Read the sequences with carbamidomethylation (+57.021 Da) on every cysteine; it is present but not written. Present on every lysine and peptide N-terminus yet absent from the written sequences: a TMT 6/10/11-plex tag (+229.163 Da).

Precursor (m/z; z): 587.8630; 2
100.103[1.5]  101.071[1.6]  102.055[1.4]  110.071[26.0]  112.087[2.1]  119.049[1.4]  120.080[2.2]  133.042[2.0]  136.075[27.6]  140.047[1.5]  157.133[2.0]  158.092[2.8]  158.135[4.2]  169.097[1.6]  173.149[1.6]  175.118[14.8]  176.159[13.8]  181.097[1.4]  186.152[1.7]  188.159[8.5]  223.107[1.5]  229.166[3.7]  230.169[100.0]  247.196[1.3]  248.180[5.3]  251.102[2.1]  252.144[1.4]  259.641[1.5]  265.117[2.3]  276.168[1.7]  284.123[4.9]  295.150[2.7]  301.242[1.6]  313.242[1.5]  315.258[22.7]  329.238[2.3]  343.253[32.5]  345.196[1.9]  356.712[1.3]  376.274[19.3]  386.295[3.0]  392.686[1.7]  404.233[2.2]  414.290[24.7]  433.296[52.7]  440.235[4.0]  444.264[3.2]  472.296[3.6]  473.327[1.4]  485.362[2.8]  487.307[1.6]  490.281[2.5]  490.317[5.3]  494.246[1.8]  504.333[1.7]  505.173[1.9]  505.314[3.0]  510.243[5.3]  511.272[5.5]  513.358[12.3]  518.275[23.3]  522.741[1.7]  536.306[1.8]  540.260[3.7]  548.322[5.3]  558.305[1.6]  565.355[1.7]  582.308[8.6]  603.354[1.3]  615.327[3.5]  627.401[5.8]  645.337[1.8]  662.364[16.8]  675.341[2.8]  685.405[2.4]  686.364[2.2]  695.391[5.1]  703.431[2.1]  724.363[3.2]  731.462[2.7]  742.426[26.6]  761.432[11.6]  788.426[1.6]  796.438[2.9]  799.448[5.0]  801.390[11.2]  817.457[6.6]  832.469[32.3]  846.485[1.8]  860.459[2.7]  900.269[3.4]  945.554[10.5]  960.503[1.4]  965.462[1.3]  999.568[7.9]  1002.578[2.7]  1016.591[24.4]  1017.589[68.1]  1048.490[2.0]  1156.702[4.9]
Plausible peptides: {"IAVNDGK": 0.99}
Modified residues: only the fixed ones
Error: -0.7 ppm
Precursor neutral mass: 1173.711 Da
Fragment annotation: 376.274 is y1+ | 433.296 is y2+ | 548.322 is y3+ | 662.364 is y4+ | 761.432 is y5+ | 832.469 is y6+ | 343.253 is b1+ | 414.290 is b2+ | 513.358 is b3+ | 627.401 is b4+ | 742.426 is b5+ | 799.448 is b6+ | 645.337 is y4-NH3+ | 315.258 is a1+ | 386.295 is a2+ | 485.362 is a3+ | 230.169 is intact tag

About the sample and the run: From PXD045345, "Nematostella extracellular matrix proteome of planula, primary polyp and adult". The sample under study is from Nematostella vectensis. Recorded for this sample: material: decellularized mesoglea (extracellular matrix). The proteins had been digested by trypsin. The spectra were recorded on Q Exactive.